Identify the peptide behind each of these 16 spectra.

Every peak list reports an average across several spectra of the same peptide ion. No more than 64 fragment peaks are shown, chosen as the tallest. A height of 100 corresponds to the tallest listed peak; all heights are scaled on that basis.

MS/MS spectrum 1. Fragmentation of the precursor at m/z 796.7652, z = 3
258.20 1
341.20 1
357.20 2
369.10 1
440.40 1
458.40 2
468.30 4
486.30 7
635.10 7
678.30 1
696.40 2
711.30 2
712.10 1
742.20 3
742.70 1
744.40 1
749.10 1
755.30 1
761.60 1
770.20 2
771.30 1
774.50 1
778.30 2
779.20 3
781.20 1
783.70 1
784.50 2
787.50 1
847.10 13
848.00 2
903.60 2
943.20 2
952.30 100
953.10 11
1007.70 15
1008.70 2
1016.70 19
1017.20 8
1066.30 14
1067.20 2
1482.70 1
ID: SGIVEPLPIPSDVLSLAFHPDGK [90%]
Matched peaks: b5-H2O (468.30), b5 (486.30), y18(3+) (635.10), y14(2+) (742.20), y16(2+) (847.10), y17(2+) (903.60), y18(2+) (952.30), y19-H2O(2+) (1007.70), y19(2+) (1016.70), y20(2+) (1066.30)

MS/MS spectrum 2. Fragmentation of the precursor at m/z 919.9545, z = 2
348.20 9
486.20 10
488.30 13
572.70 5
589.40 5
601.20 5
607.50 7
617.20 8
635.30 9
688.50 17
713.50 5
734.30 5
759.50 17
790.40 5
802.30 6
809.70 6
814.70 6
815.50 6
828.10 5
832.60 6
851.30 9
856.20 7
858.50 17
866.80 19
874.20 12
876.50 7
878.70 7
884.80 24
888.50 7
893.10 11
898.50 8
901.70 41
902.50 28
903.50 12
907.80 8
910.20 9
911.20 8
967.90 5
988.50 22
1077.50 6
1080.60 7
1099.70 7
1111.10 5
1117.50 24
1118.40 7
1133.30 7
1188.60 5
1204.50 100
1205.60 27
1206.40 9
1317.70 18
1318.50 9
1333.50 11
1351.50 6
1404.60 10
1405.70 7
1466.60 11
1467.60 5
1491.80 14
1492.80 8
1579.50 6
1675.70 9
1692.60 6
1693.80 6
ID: SPYSSISENDASLDIIK [99%]
Matched peaks: b3 (348.20), y4 (488.30), y5 (601.20), b6-H2O (617.20), b6 (635.30), y6 (688.50), y7 (759.50), y15(2+) (828.10), b8 (851.30), y8 (874.20), y16(2+) (876.50), y9 (988.50), b10 (1080.60), y10-H2O (1099.70), y10 (1117.50), y10 M+1 (1118.40), b11-H2O (1133.30), y11 (1204.50), y11 M+1 (1205.60), y12 (1317.70), y12 M+1 (1318.50), b13-H2O (1333.50), b13 (1351.50), y13 (1404.60), y13 M+1 (1405.70), b14 (1466.60), b14 M+1 (1467.60), y14 (1491.80), y14 M+1 (1492.80), b15 (1579.50), b16-NH3 (1675.70), b16 (1692.60)

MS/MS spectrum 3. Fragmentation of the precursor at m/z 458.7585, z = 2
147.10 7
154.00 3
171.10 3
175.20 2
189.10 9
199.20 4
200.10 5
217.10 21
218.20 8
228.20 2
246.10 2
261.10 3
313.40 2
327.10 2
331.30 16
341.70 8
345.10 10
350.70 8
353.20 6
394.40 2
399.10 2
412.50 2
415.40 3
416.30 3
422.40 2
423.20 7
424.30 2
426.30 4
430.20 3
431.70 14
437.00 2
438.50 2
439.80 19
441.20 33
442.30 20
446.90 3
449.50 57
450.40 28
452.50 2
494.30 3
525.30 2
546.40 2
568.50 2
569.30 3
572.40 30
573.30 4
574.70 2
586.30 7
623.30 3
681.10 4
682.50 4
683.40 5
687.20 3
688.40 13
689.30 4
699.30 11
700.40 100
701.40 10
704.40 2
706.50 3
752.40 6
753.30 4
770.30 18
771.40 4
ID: SEQLQLAK [99%]
Matched peaks: y1 (147.10), a2 (189.10), b2 (217.10), y2 (218.20), b3-H2O (327.10), y3 (331.30), b3 (345.10), y6(2+) (350.70), a4 (430.20), b4-NH3 (441.20), prec-H2O(2+) (449.50), b5-NH3 (569.30), y5 (572.40), y5 M+1 (573.30), b5 (586.30), y6-NH3 (683.40), b6 (699.30), y6 (700.40), y6 M+1 (701.40), b7-H2O (752.40), b7 (770.30), b7 M+1 (771.40)

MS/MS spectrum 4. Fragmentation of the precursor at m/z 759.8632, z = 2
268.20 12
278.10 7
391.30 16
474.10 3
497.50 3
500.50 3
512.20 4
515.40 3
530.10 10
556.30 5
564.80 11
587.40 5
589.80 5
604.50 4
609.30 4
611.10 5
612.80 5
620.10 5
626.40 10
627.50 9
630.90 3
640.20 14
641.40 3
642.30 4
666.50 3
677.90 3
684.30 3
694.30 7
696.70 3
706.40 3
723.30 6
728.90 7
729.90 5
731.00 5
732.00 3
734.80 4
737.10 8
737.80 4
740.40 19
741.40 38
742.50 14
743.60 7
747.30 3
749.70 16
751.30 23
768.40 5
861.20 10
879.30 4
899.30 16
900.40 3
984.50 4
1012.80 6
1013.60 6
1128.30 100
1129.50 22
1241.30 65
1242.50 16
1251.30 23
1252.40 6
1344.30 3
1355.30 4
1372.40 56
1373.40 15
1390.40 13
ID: Q[Gln->pyro-Glu]RPFQQMNDLMK [99%]
Matched peaks: b2 (268.20), y2 (278.10), y3 (391.30), b4 (512.20), b9(2+) (564.80), y5 (620.10), y10(2+) (626.40), b5 (640.20), b6 (768.40), y7-H2O (861.20), y7 (879.30), b7 (899.30), b7 M+1 (900.40), b9 (1128.30), b9 M+1 (1129.50), b10 (1241.30), b10 M+1 (1242.50), y10 (1251.30), y10 M+1 (1252.40), b11 (1372.40), b11 M+1 (1373.40)

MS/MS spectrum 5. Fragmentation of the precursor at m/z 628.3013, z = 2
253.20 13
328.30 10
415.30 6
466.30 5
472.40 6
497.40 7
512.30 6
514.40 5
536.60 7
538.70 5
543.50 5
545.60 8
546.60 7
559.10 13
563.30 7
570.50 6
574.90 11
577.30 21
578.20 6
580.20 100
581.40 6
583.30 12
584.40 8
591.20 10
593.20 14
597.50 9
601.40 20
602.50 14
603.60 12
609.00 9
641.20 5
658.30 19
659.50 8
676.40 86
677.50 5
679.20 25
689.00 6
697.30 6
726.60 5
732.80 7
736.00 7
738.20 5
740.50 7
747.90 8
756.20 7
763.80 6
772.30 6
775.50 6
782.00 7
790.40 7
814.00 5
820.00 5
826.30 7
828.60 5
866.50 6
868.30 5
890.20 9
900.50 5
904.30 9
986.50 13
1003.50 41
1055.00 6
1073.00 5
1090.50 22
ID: SLNDFVNNVSF [99%]
Matched peaks: y2 (253.20), y4 (466.30), y5-NH3 (563.30), b5 (577.30), b5 M+1 (578.20), y5 (580.20), b6-H2O (658.30), b6 (676.40), b6 M+1 (677.50), y6 (679.20), b7-H2O (772.30), b7 (790.40), y7 (826.30), b8 (904.30), b9-NH3 (986.50), b9 (1003.50), b10 (1090.50)

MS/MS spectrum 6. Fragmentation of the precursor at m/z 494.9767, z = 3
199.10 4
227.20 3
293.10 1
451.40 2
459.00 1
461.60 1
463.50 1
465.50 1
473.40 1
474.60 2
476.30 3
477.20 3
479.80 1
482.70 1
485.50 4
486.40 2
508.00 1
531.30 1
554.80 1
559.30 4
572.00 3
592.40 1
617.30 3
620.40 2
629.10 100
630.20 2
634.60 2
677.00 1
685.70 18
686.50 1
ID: ILNQLLQRPIFK [90%]
Matched peaks: a2 (199.10), b2 (227.20), y9(2+) (572.00), y10(2+) (629.10), y11(2+) (685.70)

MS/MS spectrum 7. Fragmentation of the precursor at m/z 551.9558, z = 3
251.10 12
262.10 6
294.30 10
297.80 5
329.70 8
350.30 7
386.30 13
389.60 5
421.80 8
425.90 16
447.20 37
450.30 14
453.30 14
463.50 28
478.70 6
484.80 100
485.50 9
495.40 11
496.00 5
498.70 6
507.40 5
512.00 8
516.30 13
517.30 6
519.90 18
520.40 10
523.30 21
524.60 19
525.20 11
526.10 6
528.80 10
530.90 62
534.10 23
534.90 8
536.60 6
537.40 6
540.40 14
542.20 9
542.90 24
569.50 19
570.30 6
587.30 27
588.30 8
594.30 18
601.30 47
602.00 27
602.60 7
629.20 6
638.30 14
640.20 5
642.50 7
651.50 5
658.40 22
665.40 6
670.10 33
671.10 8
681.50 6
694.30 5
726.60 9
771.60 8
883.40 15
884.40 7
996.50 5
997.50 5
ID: SDLHVLFAIAHQM[Oxidation]R [99%]
Matched peaks: y4(2+) (294.30), y5(2+) (329.70), y6(2+) (386.30), y7(2+) (421.80), y11(3+) (447.20), y3 (450.30), b4 (453.30), y12(3+) (484.80), y8(2+) (495.40), y13(3+) (523.30), y4 (587.30), y4 M+1 (588.30), y10(2+) (601.30), y5 (658.40), b6 (665.40), y11(2+) (670.10), y12(2+) (726.60), y6 (771.60), b8 (883.40), b8 M+1 (884.40), b9 (996.50)

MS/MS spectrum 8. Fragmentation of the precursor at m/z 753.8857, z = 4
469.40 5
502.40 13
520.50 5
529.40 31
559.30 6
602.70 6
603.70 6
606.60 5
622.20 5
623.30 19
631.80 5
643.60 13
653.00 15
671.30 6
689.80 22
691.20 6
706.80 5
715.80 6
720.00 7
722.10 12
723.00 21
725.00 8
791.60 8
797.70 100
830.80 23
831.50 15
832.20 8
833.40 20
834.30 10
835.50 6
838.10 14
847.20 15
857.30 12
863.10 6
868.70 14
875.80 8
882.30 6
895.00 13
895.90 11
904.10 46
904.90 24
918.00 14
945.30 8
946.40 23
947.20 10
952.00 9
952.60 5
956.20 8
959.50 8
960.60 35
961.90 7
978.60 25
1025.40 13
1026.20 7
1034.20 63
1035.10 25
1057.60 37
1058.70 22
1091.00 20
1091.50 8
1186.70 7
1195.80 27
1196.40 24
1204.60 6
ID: M[Oxidation]DM[Oxidation]NVPLIFINTLHHFPETLDLLEK [99%]
Matched peaks: y4 (502.40), y9(2+) (529.40), b5 (623.30), b16(3+) (653.00), y20(3+) (797.70), y21(3+) (830.80), y7 (831.50), b7 (833.40), b7 M+1 (834.30), y14-H2O(2+) or b21(3+) (838.10), y14(2+) (847.20), y22(3+) (868.70), b22(3+) (875.80), y15-H2O(2+) (895.00), y15(2+) (904.10), b8 (946.40), y8 (960.60), b16(2+) (978.60), y17(2+) (1034.20), y9 (1057.60), y9 M+1 (1058.70), b18(2+) (1091.50), y20(2+) (1195.80), y10 (1204.60)

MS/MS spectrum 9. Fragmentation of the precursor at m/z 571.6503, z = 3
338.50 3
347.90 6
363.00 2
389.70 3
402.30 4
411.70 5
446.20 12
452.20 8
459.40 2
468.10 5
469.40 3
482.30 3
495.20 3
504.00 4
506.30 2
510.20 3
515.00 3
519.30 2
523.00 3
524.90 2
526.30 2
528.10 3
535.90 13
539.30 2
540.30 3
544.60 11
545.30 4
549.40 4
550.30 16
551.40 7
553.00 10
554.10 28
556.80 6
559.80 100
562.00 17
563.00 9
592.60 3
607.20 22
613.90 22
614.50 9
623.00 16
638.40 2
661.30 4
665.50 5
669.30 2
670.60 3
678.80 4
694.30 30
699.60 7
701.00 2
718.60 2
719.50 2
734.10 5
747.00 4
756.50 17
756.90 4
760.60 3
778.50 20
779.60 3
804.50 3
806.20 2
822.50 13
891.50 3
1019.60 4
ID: QNILPVLLQSPM[Oxidation]STR [99%]
Matched peaks: y7(2+) (411.70), b8(2+) (446.20), b4-NH3 (452.20), b4 (469.40), y4 (510.20), y9(2+) (524.90), b10(2+) (554.10), y5 (607.20), y11-H2O(2+) (613.90), y11(2+) (623.00), b6 (665.50), y6 (694.30), b7 (778.50), b7 M+1 (779.60), y7 (822.50), b8 (891.50), b9 (1019.60)

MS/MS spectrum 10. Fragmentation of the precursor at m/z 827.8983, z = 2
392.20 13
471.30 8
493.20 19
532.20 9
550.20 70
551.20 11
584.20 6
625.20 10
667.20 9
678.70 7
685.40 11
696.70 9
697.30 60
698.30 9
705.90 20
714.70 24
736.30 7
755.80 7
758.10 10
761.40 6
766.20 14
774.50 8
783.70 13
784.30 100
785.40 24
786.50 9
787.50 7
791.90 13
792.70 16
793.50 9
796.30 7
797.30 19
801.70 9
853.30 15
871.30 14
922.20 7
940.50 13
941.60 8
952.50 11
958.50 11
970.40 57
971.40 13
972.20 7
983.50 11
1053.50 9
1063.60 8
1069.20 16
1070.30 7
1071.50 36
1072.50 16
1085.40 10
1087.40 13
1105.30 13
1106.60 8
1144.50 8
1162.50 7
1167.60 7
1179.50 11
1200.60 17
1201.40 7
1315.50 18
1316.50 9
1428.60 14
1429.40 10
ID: LILDETWSFGTC[Carbamidomethyl]GR [99%]
Matched peaks: y3 (392.20), y4 (493.20), y5-H2O (532.20), y5 (550.20), y5 M+1 (551.20), b5 (584.20), b6 (685.40), y6 (697.30), y6 M+1 (698.30), y12(2+) (714.70), y7 (784.30), y7 M+1 (785.40), b7 (871.30), b8-H2O (940.50), b8-H2O M+1 (941.60), b8 (958.50), y8 (970.40), y8 M+1 (971.40), y9 (1071.50), y9 M+1 (1072.50), b10-H2O (1144.50), b10 (1162.50), y10 (1200.60), y10 M+1 (1201.40), y11 (1315.50), y11 M+1 (1316.50), y12 (1428.60), y12 M+1 (1429.40)

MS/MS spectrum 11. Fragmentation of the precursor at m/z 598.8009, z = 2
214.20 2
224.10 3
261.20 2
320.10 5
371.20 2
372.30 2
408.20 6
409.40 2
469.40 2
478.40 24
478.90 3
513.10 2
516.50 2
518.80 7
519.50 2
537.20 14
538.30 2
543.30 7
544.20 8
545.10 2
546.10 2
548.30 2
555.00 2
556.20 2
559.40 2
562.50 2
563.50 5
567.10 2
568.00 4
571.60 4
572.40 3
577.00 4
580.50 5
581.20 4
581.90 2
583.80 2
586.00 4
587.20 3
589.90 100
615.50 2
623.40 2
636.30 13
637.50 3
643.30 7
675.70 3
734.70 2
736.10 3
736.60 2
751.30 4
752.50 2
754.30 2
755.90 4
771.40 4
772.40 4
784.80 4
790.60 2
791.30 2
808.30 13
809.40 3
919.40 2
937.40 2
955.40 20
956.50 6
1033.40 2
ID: QIFGDVEFNK [99%]
Matched peaks: b2-H2O (224.10), y2 (261.20), y3 (408.20), y3 M+1 (409.40), y8(2+) (478.40), y4 (537.20), y4 M+1 (538.30), b5-H2O (543.30), b5-NH3 (544.20), b5-NH3 M+1 (545.10), prec-H2O(2+) (589.90), y5 (636.30), b6-NH3 (643.30), y6 (751.30), b7-H2O (771.40), b7-NH3 (772.40), y7 (808.30), y7 M+1 (809.40), b8-NH3 (919.40), y8 (955.40), y8 M+1 (956.50), b9-NH3 (1033.40)

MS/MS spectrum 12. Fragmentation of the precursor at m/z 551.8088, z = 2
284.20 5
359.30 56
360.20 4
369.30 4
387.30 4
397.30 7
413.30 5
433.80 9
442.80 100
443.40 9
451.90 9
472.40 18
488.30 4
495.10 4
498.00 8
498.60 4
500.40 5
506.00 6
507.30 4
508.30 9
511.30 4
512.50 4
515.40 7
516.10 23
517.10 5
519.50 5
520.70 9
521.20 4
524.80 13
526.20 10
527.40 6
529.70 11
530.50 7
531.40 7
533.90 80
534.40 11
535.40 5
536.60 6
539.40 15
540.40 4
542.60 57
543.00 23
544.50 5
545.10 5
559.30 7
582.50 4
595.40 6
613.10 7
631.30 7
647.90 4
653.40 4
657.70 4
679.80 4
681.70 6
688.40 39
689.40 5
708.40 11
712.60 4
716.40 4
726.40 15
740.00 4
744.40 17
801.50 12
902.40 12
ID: LSTLESLPSR [99%]
Matched peaks: b3-H2O (284.20), y3 (359.30), y3 M+1 (360.20), a4 (387.30), b4-H2O (397.30), y8-H2O(2+) (442.80), y8(2+) (451.90), y4 (472.40), b5-H2O (526.20), prec-H2O(2+) (542.60), y5 (559.30), b6 (631.30), y6 (688.40), y6 M+1 (689.40), b7-H2O (726.40), b7 (744.40), y7 (801.50), y8 (902.40)

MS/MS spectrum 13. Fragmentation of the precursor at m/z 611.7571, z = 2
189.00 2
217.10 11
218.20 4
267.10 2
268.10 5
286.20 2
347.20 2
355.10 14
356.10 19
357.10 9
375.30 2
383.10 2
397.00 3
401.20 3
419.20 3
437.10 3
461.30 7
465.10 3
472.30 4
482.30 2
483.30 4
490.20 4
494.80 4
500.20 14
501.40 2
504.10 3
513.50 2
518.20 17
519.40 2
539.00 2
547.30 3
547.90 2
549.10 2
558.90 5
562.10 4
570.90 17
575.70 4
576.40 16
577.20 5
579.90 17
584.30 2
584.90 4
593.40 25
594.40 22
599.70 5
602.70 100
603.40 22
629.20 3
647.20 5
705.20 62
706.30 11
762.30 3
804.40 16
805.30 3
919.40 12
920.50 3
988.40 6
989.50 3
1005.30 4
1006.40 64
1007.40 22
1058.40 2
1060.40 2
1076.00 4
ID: SESDVEDNEAK [99%]
Matched peaks: a2 (189.00), b2 (217.10), b3-H2O (286.20), y3 (347.20), b4-H2O (401.20), b4 (419.20), y4 (461.30), a5 (490.20), b5-H2O (500.20), b5-H2O M+1 (501.40), b5 (518.20), y5 (576.40), prec-H2O(2+) (602.70), b6-H2O (629.20), b6 (647.20), y6 (705.20), y6 M+1 (706.30), b7 (762.30), y7 (804.40), y7 M+1 (805.30), y8 (919.40), y8 M+1 (920.50), b9 (1005.30), y9 (1006.40), y9 M+1 (1007.40), b10-H2O (1058.40)

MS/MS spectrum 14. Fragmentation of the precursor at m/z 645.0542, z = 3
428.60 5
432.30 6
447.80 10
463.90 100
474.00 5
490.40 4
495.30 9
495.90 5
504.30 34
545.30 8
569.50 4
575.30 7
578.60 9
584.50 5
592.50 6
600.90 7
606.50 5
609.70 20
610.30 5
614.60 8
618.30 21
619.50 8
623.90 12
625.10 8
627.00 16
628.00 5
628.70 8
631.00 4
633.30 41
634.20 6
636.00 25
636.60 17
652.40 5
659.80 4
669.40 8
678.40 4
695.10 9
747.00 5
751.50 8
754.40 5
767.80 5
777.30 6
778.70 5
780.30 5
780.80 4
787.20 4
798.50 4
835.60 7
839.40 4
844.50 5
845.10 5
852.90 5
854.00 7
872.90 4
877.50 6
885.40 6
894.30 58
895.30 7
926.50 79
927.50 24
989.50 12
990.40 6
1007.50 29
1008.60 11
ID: LLTINNPQIPGQVISVVK [90%]
Matched peaks: y4 (432.30), b8(2+) (447.80), y9(2+) (463.90), b9-H2O(2+) (495.30), b9(2+) (504.30), y5 (545.30), y12-H2O(2+) (623.90), y12(2+) (633.30), b12-H2O(2+) (636.60), b6 (669.40), b13(2+) (695.10), y14(2+) (747.00), y7-H2O (754.40), y16(2+) (854.00), b17(2+) or b8 (894.30), y9 (926.50), y9 M+1 (927.50), b9-H2O (989.50), b9-H2O M+1 (990.40), b9 (1007.50), b9 M+1 (1008.60)

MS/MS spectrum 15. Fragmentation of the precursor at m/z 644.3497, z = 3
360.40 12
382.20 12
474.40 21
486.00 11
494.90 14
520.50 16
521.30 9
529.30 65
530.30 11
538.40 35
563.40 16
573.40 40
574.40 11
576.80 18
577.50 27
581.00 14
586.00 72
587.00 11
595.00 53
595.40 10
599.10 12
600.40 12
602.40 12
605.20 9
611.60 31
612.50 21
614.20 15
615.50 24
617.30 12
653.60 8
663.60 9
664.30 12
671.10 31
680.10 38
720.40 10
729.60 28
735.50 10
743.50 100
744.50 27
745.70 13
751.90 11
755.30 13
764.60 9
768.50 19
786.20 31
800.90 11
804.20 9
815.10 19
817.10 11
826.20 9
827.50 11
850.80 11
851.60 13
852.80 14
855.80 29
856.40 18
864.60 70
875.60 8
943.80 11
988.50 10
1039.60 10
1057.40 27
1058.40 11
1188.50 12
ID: NENRPYTISLIGVNGVGK [99%]
Matched peaks: y4 (360.40), y5 (474.40), b8(2+) (494.90), y11(2+) or b9-H2O(2+) (529.30), b9(2+) (538.40), y6 (573.40), y6 M+1 (574.40), b10-H2O(2+) (586.00), b10(2+) (595.00), b12-H2O(2+) (671.10), b12(2+) (680.10), b13(2+) (729.60), y8 (743.50), y8 M+1 (744.50), b14(2+) (786.20), b15(2+) (815.10), b16(2+) (864.60), b7 (875.60), y10 (943.80), b8 (988.50)

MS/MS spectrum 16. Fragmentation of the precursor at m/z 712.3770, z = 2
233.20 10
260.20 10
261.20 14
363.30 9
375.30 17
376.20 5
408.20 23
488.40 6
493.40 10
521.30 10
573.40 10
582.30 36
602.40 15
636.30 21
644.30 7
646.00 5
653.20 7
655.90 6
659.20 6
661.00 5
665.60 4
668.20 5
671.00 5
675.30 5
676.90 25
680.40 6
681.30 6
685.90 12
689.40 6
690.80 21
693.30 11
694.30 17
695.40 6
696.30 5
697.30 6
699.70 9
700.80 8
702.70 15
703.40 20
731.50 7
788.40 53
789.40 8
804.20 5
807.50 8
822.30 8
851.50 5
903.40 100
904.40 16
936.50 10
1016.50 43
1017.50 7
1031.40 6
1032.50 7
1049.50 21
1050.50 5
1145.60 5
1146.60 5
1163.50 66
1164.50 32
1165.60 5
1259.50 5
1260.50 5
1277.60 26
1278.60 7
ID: LFFLDGENIDIK [99%]
Matched peaks: a2 (233.20), y2 (260.20), b2 (261.20), y3 (375.30), y3 M+1 (376.20), b3 (408.20), y4 (488.40), b4 (521.30), y10-H2O(2+) (573.40), y10(2+) (582.30), y5 (602.40), b5 (636.30), y11(2+) (655.90), b6-H2O (675.30), b6 (693.30), prec-H2O(2+) (703.40), y6 (731.50), y7 (788.40), y7 M+1 (789.40), b7 (822.30), y8 (903.40), y8 M+1 (904.40), b8 (936.50), y9 (1016.50), y9 M+1 (1017.50), b9-H2O (1031.40), b9-NH3 (1032.50), b9 (1049.50), b9 M+1 (1050.50), y10-H2O (1145.60), y10 (1163.50), b11-NH3 (1260.50), b11 (1277.60), b11 M+1 (1278.60)

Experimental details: Sample from Schizosaccharomyces pombe. Which fragmentation method? CID. Fragment masses are of low resolution, good to about 0.5 m/z.